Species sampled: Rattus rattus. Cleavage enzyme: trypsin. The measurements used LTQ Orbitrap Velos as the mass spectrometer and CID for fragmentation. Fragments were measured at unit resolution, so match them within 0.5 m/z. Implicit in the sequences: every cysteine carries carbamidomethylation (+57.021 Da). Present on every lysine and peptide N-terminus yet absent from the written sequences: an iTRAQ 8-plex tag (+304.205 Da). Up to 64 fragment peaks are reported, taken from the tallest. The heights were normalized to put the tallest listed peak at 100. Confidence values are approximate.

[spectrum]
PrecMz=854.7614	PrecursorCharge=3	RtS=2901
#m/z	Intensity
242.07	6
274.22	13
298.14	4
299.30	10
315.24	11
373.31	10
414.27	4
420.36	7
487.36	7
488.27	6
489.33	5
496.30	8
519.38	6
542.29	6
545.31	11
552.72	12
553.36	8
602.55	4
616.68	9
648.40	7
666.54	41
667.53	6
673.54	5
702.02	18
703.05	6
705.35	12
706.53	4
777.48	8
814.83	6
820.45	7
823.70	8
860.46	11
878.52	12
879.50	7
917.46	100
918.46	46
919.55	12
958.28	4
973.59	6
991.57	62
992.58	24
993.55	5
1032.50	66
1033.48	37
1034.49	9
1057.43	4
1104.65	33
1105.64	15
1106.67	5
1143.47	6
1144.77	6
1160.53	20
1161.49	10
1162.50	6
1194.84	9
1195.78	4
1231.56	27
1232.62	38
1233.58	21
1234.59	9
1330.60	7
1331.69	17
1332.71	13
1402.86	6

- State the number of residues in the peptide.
  Residues: 20.

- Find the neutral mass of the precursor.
  2561.262 Da, calculated as (m/z − 1.00728) × 3.

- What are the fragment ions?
  y8 (917.46); y9 (1032.50); b6 (991.57); y8 M+1 (918.46); b8 (1232.62); y9 M+1 (1033.48); b7 (1104.65); y11 (1231.56); b6 M+1 (992.58); b8 M+1 (1233.58); y10 (1160.53); b10²⁺ (702.02); b9 (1331.69); b7 M+1 (1105.64); b9 M+1 (1332.71); y2 (274.22); b5 (878.52); y6 (705.35); y5 (545.31); b5-H2O (860.46); y10 M+1 (1161.49); y3 (373.31); b19²⁺ (1194.84); b12²⁺ (823.70); b3 (648.40); y12 (1330.60); b1 (420.36); y7 (820.45); b5 M+1 (879.50); b10 (1402.86); y10-NH3 (1143.47); b6-H2O (973.59); b2 (519.38); y6 M+1 (706.53); y17²⁺ (958.28)

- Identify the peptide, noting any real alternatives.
  DVEETLLQVAQDPDCGDVVR
Probability correct: 0.99

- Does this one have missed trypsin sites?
  No, none.

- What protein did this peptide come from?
  Phosphatidate cytidylyltransferase, mitochondrial (Tamm41, D3ZKT0, Rattus norvegicus), residues 271 to 290.